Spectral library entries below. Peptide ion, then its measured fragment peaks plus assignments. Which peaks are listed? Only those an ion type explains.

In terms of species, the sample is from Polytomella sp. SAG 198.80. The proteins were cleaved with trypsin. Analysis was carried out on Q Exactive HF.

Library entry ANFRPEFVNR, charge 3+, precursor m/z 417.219
120.081 / 118 "imm(F)"
175.119 / 201 "y1"
272.135 / 68 "y2-NH3"
289.162 / 80 "y2"
388.231 / 173 "y3"
459.252 / 58 "y7++"
472.231 / 98 "b4-NH3"
532.786 / 854 "y8++"
535.301 / 293 "y4"
581.290 / 533 "y9-NH3++"
589.806 / 677 "y9++"
664.340 / 102 "y5"
698.325 / 179 "b6-NH3"
761.393 / 1000 "y6"
Confidence: 99%

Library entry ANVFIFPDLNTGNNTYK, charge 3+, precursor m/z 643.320
120.080 / 293 "imm(F)"
186.086 / 449 "b2"
213.085 / 184 "int(PD)"
233.163 / 218 "int(FI-CO)"
261.159 / 160 "int(FI)"
285.153 / 320 "b3"
310.174 / 146 "y2"
432.220 / 163 "b4"
609.783 / 282 "y11-H2O++"
639.302 / 172 "y5"
696.325 / 1000 "y6"
797.369 / 798 "y7"
893.395 / 664 "y8-H2O"
911.413 / 932 "y8"
1006.487 / 485 "y9-H2O"
1024.495 / 350 "y9"
1122.486 / 415 "y10-NH3"
1219.548 / 492 "y11-NH3"
Confidence: 99%

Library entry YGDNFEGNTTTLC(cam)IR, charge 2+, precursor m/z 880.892
136.075 / 19 "imm(Y)"
175.118 / 15 "y1"
230.075 / 10 "int(DN)"
287.098 / 11 "int(GDN)"
288.201 / 10 "y2"
336.116 / 24 "b3"
422.166 / 11 "a4"
431.207 / 14 "y3-NH3"
433.132 / 26 "b4-NH3"
448.231 / 55 "y3"
450.158 / 27 "b4"
561.314 / 54 "y4"
569.227 / 25 "a5"
580.198 / 18 "b5-NH3"
597.224 / 29 "b5"
662.360 / 101 "y5"
709.240 / 20 "b6-NH3"
763.407 / 157 "y6"
846.442 / 12 "y7-H2O"
864.453 / 209 "y7"
978.494 / 167 "y8"
1018.493 / 122 "y9-NH3"
1035.516 / 1000 "y9"
1146.540 / 175 "y10-H2O"
1164.558 / 832 "y10"
1293.603 / 43 "y11-H2O"
1311.626 / 315 "y11"
1425.660 / 80 "y12"
Confidence: 99%

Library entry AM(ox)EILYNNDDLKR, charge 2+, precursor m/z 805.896
175.119 / 27 "y1"
219.080 / 37 "b2"
243.132 / 19 "int(EI)"
284.123 / 28 "b3-CH4SO"
348.122 / 110 "b3"
390.168 / 21 "int(M(ox)EI)"
397.208 / 18 "b4-CH4SO"
416.297 / 38 "y3"
433.211 / 34 "a4"
461.207 / 36 "b4"
531.326 / 38 "y4"
760.389 / 92 "y6"
857.409 / 54 "y7-NH3"
874.434 / 255 "y7"
1019.492 / 95 "y8-H2O"
1037.503 / 790 "y8"
1133.552 / 77 "y9-NH3"
1150.582 / 1000 "y9"
1263.664 / 222 "y10"
1392.693 / 356 "y11"
Confidence: 99%